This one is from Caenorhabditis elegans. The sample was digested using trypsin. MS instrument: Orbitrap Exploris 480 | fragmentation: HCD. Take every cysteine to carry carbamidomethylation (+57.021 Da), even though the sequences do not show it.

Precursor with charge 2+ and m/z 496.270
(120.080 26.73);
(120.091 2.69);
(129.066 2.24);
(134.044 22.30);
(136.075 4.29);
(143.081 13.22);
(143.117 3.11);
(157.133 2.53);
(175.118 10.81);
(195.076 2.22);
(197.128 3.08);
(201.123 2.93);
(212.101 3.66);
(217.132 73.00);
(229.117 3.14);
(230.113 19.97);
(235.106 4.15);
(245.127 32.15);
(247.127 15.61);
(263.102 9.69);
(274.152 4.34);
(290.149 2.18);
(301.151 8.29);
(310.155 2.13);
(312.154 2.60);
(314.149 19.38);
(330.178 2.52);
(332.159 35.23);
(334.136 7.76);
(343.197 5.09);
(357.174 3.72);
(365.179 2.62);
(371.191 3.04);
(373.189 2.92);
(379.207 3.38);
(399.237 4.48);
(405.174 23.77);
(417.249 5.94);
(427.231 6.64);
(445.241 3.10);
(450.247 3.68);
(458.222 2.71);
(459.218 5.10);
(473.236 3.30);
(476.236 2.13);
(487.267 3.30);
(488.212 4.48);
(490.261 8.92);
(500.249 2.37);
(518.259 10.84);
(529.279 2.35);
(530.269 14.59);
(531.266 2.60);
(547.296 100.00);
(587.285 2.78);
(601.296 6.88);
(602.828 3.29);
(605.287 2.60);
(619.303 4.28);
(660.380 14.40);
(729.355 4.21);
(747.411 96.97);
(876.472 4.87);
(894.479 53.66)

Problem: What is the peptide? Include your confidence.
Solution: PFSLPAGFR (firm)

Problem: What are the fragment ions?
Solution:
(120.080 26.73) F immonium;
(120.091 2.69) ?;
(129.066 2.24) internal AG;
(134.044 22.30) ?;
(136.075 4.29) ?;
(143.081 13.22) ?;
(143.117 3.11) ?;
(157.133 2.53) ?;
(175.118 10.81) y1;
(195.076 2.22) ?;
(197.128 3.08) ?;
(201.123 2.93) internal SL;
(212.101 3.66) ?;
(217.132 73.00) a2;
(229.117 3.14) ?;
(230.113 19.97) ?;
(235.106 4.15) internal FS;
(245.127 32.15) b2;
(247.127 15.61) ?;
(263.102 9.69) ?;
(274.152 4.34) y5^2;
(290.149 2.18) ?;
(301.151 8.29) ?;
(310.155 2.13) ?;
(312.154 2.60) ?;
(314.149 19.38) b3-H2O;
(330.178 2.52) ?;
(332.159 35.23) b3;
(334.136 7.76) ?;
(343.197 5.09) ?;
(357.174 3.72) ?;
(365.179 2.62) ?;
(371.191 3.04) ?;
(373.189 2.92) ?;
(379.207 3.38) y3;
(399.237 4.48) ?;
(405.174 23.77) ?;
(417.249 5.94) a4;
(427.231 6.64) b4-H2O;
(445.241 3.10) b4;
(450.247 3.68) y4;
(458.222 2.71) ?;
(459.218 5.10) ?;
(473.236 3.30) ?;
(476.236 2.13) ?;
(487.267 3.30) p-H2O^2;
(488.212 4.48) ?;
(490.261 8.92) ?;
(500.249 2.37) ?;
(518.259 10.84) ?;
(529.279 2.35) ?;
(530.269 14.59) y5-NH3;
(531.266 2.60) ?;
(547.296 100.00) y5;
(587.285 2.78) ?;
(601.296 6.88) ?;
(602.828 3.29) ?;
(605.287 2.60) ?;
(619.303 4.28) ?;
(660.380 14.40) y6;
(729.355 4.21) ?;
(747.411 96.97) y7;
(876.472 4.87) y8-H2O;
(894.479 53.66) y8

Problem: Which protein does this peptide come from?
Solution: Probable glycylpeptide N-tetradecanoyltransferase (nmt-1, P46548), residues 102 to 110.

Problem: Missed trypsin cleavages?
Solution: Count: 0.

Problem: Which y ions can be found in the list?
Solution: y1, y3, y4, y5, y6, y7 and y8.